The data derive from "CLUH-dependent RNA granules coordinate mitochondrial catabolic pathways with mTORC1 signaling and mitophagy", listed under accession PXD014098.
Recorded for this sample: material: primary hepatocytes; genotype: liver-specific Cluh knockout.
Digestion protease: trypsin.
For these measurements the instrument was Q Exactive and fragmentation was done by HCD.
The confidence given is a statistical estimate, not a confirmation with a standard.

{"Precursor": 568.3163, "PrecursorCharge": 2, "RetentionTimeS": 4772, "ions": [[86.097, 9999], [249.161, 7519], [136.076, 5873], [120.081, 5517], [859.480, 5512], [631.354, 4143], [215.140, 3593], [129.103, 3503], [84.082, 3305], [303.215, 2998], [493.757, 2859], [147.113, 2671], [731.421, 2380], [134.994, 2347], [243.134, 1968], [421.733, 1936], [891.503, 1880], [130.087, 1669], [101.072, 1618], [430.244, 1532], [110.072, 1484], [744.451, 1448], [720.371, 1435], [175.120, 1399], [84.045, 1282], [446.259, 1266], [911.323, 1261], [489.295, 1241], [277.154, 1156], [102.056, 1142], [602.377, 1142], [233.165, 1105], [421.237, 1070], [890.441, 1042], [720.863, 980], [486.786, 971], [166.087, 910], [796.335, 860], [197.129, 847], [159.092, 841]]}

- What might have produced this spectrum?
  YIQELWRK [0.99]

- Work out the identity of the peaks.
  immonium L/I 86.097 | a2 249.161 | immonium Y 136.076 | y6 859.480 | internal-EL-CO 215.140 | y1-H2O 129.103 | immonium K-NH3 84.082 | y2 303.215 | y1 147.113 | y5 731.421 | internal-EL 243.134 | y6-NH3++ 421.733 | y1-NH3 130.087 | immonium Q 101.072 | y6++ 430.244 | immonium E-H2O 84.045 | y3 489.295 | b2 277.154 | immonium E 102.056 | y4 602.377 | y6-H2O++ 421.237 | y7++ 486.786 | immonium W 159.092